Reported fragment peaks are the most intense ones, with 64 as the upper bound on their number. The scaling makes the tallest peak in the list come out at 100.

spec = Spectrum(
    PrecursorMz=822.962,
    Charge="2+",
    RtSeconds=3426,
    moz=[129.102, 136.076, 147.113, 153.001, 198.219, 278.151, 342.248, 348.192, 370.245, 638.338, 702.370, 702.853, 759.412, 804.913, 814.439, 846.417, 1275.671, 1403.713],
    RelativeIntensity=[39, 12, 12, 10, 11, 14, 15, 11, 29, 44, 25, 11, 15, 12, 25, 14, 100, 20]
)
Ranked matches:
1) KLGAPGFKETAEALGR: 60%
2) another sequence or form: 40%
Precursor neutral mass: 1643.909 Da
What each peak is:
- a4, 342.248
- b4, 370.245
- y12(2+), 638.338
- y14(2+), 702.370
- prec-NH3(2+), 814.439
- y8, 846.417
- y12, 1275.671
- y14, 1403.713

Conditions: The analysed material came from Bacillus atrophaeus ATCC 9372. Conditions of this sample: strain: ATCC 9372; material: spores; extract: SDS-PAGE single band, trypsin digest. enzyme=trypsin. The instrument was Q Exactive HF.